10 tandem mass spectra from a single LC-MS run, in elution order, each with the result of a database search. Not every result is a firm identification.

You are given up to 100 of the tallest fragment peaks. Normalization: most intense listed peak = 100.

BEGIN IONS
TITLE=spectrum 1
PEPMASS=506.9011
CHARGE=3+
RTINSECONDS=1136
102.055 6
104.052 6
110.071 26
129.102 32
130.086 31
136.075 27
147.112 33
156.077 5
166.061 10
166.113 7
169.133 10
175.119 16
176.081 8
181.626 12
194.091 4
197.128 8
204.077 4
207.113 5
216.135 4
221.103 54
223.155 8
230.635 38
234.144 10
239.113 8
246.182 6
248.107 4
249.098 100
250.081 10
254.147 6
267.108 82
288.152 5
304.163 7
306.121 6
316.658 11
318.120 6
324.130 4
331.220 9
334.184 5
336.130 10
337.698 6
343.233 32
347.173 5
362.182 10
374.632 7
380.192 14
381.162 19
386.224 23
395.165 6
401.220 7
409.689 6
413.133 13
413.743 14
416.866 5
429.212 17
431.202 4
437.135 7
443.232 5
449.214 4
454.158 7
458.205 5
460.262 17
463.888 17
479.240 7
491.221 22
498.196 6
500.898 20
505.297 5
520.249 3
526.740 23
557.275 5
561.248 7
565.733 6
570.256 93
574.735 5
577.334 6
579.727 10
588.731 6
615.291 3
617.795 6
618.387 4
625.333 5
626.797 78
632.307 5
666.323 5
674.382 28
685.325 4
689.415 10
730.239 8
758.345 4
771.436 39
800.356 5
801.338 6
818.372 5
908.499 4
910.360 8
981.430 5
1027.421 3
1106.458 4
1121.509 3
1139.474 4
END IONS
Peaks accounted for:
b2-H2O	249.10
y10++	570.26
b2	267.11
y11++	626.80
y3++	230.64
imm Y	136.08
imm H	110.07
y9++	526.74
y8++	491.22
p-H2O+++	500.90
y3	460.26
y12+++	463.89
y1	175.12
b3	380.19
y5++	316.66
b3-H2O	362.18
y2	331.22
a2	239.11
y2++	166.11
y10-H2O++	561.25
y11-H2O++	617.80
y7++	409.69
a1	102.06
y5	632.31
y8	981.43
y7	818.37
y3-NH3	443.23
y7-H2O	800.36
y4-H2O	557.28
b7	758.35
b4-H2O	449.21
b5-H2O	520.25
Top hit: EHISAYGEGN[+0.9840]ERR (99%)

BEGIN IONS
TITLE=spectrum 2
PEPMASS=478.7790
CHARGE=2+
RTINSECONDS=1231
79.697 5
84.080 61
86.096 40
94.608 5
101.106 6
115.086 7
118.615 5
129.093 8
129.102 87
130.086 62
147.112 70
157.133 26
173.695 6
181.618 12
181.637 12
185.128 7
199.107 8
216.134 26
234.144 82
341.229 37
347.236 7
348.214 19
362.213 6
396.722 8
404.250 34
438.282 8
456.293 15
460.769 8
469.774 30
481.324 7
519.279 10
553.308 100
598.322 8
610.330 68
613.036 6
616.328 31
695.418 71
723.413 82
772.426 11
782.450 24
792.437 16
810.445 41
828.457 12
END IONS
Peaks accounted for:
b5	553.31
y1-H2O	129.10
b7	723.41
y2	234.14
a7	695.42
y1	147.11
b6	610.33
y1-NH3	130.09
imm K-NH3	84.08
b8	810.45
imm L/I	86.10
b3	341.23
y4	404.25
y6	616.33
p-H2O++	469.77
y2-H2O	216.13
a2	157.13
a8	782.45
b8-H2O	792.44
y7	772.43
y5	519.28
b8-H2O++	396.72
y6-H2O	598.32
b4	438.28
b2	185.13
imm K	101.11
b7++	362.21
Top hit: ALRPN[+0.9840]GLSK (99%)

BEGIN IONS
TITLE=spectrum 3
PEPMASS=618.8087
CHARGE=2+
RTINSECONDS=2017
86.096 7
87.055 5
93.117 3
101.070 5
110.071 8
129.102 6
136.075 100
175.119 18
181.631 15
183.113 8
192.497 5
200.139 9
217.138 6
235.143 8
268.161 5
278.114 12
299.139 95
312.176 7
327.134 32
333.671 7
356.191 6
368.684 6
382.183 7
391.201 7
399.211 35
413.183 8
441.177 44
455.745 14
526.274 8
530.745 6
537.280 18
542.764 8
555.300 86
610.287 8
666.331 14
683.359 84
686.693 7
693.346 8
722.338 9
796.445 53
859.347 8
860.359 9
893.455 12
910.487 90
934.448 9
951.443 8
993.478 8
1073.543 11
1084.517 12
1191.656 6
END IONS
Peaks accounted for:
imm Y	136.08
a2	299.14
y8	910.49
y5	555.30
y6	683.36
y7	796.45
b3	441.18
y3	399.21
b2	327.13
y9++	537.28
y1	175.12
y8++	455.75
y6-NH3	666.33
internal YN	278.11
y8-NH3	893.46
y9	1073.54
a3	413.18
imm H	110.07
y2	312.18
internal YNL	391.20
imm L/I	86.10
y6-NH3++	333.67
y3-NH3	382.18
internal NLQ	356.19
imm N	87.06
imm Q	101.07
Top hit: YYNLQGVSHR (99%)

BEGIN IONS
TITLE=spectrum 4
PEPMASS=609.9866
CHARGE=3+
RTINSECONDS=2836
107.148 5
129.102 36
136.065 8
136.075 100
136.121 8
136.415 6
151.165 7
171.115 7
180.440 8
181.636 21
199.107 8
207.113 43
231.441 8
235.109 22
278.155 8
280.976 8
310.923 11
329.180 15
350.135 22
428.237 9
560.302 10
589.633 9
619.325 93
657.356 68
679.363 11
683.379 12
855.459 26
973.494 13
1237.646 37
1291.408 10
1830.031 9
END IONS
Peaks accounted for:
imm Y	136.08
y13++	619.33
y7	657.36
a2	207.11
y13	1237.65
y1-H2O	129.10
y9	855.46
b2	235.11
b3	350.14
y7++	329.18
b9	973.49
y14++	683.38
y6	560.30
y9++	428.24
internal PT	199.11
internal PT-CO	171.12
Top hit: YADLKPPTSPTPASTGPK (90%)

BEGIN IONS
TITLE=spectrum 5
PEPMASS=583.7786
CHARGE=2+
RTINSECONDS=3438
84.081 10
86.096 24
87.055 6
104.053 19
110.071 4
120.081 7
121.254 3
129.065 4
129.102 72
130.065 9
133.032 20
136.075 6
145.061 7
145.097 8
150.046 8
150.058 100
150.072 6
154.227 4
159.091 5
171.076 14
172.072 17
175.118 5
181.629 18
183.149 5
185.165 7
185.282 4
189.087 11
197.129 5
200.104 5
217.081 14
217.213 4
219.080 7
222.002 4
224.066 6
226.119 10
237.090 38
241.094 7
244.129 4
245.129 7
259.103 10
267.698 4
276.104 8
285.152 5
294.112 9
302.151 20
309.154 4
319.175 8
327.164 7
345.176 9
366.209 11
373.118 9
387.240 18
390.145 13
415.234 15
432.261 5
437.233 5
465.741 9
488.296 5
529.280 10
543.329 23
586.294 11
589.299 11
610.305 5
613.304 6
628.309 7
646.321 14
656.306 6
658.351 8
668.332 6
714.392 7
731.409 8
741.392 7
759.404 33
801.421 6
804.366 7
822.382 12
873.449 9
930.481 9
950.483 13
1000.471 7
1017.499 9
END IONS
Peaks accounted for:
y1	150.06
y2	237.09
b7	759.40
imm L/I	86.10
internal PFG	302.15
imm M	104.05
internal NG	172.07
internal PFGI	415.23
b6	646.32
b2	217.08
y4-H2O	390.15
y9	950.48
y8	822.38
a2	189.09
b5	589.30
internal PFGING	586.29
internal NGS	259.10
imm K-NH3	84.08
internal PFGIN	529.28
b8	873.45
b10	1017.50
b3	345.18
b9++	465.74
y3	294.11
y3-H2O	276.10
a7	731.41
b3-H2O	327.16
b7-H2O	741.39
y8-H2O	804.37
b6-H2O	628.31
y2-H2O	219.08
b10-NH3	1000.47
internal GS	145.06
internal PF	245.13
imm F	120.08
internal NGS-H2O	241.09
imm N	87.06
internal DK	244.13
Top hit: TDKPFGINGSM (99%)

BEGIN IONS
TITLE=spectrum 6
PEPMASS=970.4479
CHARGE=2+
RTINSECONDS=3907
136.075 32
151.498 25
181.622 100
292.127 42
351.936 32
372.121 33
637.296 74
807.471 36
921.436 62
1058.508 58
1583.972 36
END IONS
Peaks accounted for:
y5	637.30
y8	921.44
y9	1058.51
b2	292.13
imm Y	136.08
Top hit: YQYGGVDVHGQVPSYDR (90%)

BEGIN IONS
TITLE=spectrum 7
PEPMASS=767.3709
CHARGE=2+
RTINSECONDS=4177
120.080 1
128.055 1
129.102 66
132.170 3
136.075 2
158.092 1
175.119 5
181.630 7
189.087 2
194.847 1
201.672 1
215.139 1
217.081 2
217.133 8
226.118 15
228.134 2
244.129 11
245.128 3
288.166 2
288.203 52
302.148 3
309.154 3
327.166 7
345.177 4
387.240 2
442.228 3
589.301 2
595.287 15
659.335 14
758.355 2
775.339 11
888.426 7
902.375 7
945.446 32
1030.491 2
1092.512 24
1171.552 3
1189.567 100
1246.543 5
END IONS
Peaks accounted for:
y11	1189.57
y2	288.20
y9	945.45
y10	1092.51
y11++	595.29
y12++	659.34
y7	775.34
internal DK	244.13
internal PF-CO	217.13
b3-H2O	327.17
y8	888.43
b12	1246.54
y1	175.12
b3	345.18
y11-H2O	1171.55
internal PFG	302.15
internal PF	245.13
b4	442.23
b2	217.08
b5	589.30
a2	189.09
y1-NH3	158.09
imm F	120.08
Top hit: TDKPFGIN[-17.0265]GSMDLR (70%)

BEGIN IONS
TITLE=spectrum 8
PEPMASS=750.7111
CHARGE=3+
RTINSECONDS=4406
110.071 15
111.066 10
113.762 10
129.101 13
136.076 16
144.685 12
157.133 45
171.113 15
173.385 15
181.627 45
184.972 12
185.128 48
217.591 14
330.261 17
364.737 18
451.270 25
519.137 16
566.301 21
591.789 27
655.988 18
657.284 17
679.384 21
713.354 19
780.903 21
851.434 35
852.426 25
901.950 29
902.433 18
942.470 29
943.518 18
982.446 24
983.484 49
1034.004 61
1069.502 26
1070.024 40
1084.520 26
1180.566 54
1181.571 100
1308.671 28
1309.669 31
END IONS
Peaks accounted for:
y10	1180.57
b2	185.13
a2	157.13
y7	851.43
y11 M+1	1309.67
b8	942.47
y11	1308.67
y3	451.27
y4	566.30
y5	679.38
imm Y	136.08
imm H	110.07
Top hit: IATYNEHLKPTMGDIDLYR (90%)

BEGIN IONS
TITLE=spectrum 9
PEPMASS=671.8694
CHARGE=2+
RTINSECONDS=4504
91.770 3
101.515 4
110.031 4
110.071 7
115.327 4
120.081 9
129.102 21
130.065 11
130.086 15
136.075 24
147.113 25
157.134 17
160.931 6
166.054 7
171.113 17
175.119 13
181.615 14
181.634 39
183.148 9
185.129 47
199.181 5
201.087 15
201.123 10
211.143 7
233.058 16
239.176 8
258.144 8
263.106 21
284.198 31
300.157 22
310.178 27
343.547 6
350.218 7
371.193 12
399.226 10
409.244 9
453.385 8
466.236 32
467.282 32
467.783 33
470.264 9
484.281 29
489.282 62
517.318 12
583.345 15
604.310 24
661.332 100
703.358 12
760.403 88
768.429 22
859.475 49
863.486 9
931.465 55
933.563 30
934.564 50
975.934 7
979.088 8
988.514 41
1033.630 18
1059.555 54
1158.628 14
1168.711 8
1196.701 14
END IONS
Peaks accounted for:
y6	661.33
y7	760.40
y4	489.28
y10	1059.56
y8	859.48
b2	185.13
y9	988.51
b3	284.20
b5	484.28
y5	604.31
internal VAE	300.16
a2	157.13
internal VA	171.11
b6	583.35
internal AE	201.09
y11	1158.63
y1	175.12
internal VVGN[+0.9840]	371.19
internal VAEV	399.23
internal LS	201.12
Top hit: ALVAEVVGN[+0.9840]LSNR (95%)

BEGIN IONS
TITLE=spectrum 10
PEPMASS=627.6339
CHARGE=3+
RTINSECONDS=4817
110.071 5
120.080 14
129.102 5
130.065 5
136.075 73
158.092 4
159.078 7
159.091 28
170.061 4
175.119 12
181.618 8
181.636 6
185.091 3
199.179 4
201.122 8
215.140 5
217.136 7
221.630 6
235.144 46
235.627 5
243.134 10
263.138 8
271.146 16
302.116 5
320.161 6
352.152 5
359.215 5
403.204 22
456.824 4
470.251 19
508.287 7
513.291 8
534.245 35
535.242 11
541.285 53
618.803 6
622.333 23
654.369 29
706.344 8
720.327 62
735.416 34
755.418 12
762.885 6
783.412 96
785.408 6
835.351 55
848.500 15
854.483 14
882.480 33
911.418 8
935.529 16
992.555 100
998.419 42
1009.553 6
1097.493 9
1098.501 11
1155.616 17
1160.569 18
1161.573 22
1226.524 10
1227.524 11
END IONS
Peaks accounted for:
b7	783.41
imm Y	136.08
y5	720.33
y6	835.35
b5	541.29
internal VY-CO	235.14
y7	998.42
y4	534.25
b8	882.48
b6	654.37
imm W	159.09
b10 M+1	1161.57
y3	403.20
b4	470.25
b10	1160.57
b5++	271.15
a8	854.48
y1	175.12
a7	755.42
y9 M+1	1227.52
y8 M+1	1098.50
y9	1226.52
internal LE	243.13
y8	1097.49
internal VY	263.14
a5	513.29
internal LE-CO	215.14
y5-NH3++	352.15
internal DW	302.12
b4++	235.63
y1-NH3	158.09
Top hit: RANQALEVYDWMNNR isolated at M+1 (99%)

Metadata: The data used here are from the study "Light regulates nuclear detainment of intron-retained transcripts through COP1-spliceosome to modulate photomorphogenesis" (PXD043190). The material is from Arabidopsis thaliana. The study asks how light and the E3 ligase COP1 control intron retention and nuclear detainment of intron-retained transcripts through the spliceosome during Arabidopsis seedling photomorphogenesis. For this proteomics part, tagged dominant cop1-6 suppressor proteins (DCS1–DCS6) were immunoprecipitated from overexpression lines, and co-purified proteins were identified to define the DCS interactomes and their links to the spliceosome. Recorded for this sample: genotype: DCS3 overexpression (HA tag); treatment: immunoprecipitation bait DCS3 (HA tag). Protease for the digest: trypsin. Acquired on Orbitrap Fusion with HCD.